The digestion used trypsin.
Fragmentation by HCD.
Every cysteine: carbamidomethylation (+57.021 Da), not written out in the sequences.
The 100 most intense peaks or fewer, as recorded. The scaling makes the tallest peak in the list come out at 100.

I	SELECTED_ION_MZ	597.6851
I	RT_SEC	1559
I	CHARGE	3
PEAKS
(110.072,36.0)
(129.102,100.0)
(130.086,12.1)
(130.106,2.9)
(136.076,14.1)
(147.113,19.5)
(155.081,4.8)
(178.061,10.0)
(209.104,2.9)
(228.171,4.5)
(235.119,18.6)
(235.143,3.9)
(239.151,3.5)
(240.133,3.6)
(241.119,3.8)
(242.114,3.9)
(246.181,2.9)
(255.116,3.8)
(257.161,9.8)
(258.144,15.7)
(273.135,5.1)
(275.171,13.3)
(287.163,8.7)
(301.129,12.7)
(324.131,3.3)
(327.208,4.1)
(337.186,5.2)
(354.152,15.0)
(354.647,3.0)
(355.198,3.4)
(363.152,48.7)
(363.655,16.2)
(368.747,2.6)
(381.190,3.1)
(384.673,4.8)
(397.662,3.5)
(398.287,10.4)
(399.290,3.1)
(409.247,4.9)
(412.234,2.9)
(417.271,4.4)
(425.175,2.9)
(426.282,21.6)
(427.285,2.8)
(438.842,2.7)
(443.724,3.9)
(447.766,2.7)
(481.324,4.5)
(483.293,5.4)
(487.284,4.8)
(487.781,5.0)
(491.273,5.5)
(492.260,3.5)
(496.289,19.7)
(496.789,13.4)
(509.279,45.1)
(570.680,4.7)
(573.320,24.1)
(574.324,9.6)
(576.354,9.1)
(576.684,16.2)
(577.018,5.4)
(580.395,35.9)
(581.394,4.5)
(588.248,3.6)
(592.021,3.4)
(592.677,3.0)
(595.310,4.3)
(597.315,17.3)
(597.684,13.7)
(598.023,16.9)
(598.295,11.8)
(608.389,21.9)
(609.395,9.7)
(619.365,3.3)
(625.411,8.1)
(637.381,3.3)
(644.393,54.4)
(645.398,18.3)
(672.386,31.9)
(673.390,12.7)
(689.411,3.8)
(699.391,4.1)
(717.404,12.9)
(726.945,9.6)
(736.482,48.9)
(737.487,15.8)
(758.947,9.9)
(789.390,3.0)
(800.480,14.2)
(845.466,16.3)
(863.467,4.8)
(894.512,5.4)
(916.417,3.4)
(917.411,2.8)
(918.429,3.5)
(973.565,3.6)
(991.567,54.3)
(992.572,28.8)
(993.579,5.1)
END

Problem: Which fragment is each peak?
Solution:
- y1, 147.11
- y2, 275.17
- y3, 412.23
- y4, 509.28
- y5, 637.38
- y8, 894.51
- y8^2+, 447.77
- y9, 991.57
- y9^2+, 496.29
- b3, 327.21
- b4, 426.28
- b5, 573.32
- b5^2+, 287.16
- b6, 672.39
- b7, 800.48
- b14^2+, 758.95
- y1-H2O, 129.10
- y1-NH3, 130.09
- y2-H2O, 257.16
- y2-NH3, 258.14
- y4-H2O, 491.27
- y4-NH3, 492.26
- y9-H2O, 973.57
- y9-H2O^2+, 487.28
- y9-NH3^2+, 487.78
- b6-CH4SO, 608.39
- b7-CH4SO, 736.48
- a4, 398.29
- a6, 644.39
- precursor-CH4SO^3+, 576.35
- precursor-NH3^3+, 592.02
- precursor^3+, 597.68
- int(PGS), 242.11
- int(PGSI), 355.20
- int(PGSIK), 483.29
- imm. H, 110.07
- y1-H2O M+1, 130.11
- a4 M+1, 399.29
- b4 M+1, 427.29
- y9^2+ M+1, 496.79
- b5 M+1, 574.32
- precursor-CH4SO^3+ M+1, 576.68
- precursor-CH4SO^3+ M+2, 577.02
- precursor^3+ M+1, 598.02
- b6-CH4SO M+1, 609.40
- a6 M+1, 645.40
- b6 M+1, 673.39
- b7-CH4SO M+1, 737.49
- y9 M+1, 992.57
- y9 M+2, 993.58

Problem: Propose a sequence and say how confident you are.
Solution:
1. RGLVM(+15.99)VKPGSIKPHQK	near certain